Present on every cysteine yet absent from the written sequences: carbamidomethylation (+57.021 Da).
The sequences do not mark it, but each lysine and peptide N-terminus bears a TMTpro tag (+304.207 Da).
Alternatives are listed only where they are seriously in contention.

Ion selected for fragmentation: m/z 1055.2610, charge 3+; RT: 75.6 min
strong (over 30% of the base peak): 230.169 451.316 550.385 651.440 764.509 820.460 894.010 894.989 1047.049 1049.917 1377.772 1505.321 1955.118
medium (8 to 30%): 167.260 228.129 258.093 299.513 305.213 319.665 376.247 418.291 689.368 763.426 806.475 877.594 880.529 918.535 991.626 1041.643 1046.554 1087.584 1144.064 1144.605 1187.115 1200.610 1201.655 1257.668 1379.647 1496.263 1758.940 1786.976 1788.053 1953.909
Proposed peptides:
1) LSQERPGVLLNQFPCENLLTVK	strong
Modified residues: only the fixed ones; Mass error: -3.4 ppm; Intensity explained: 51%; Bond coverage: 11 of 21; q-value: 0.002; Source protein: Tubulin--tyrosine ligase-like protein 12 (TTLL12, Q14166); Protein's organism: Homo sapiens
Annotation:
451.316 y1
550.385 y2
651.440 y3
764.509 y4
877.594 y5
991.626 y6
1377.772 y9
1201.655 y18(2+)
418.291 b1
918.535 b5
820.460 b12(2+)
1786.976 b13
894.010 b13(2+)
1144.064 b17(2+)
1200.610 b18(2+)
1257.668 y19-NH3(2+)
305.213 intact tag

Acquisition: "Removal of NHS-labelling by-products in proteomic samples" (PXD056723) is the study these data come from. The study covers Homo sapiens and Bos taurus. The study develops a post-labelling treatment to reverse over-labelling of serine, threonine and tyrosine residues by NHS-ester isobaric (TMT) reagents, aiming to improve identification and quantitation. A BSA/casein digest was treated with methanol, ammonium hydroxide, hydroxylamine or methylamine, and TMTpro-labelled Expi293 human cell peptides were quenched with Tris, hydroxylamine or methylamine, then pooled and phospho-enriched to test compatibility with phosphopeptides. Sample details: strain: Expi293; material: cell line tryptic peptides; treatment: Tris quench. Digestion was done with trypsin. MS/MS on Orbitrap Ascend, fragmentation by HCD.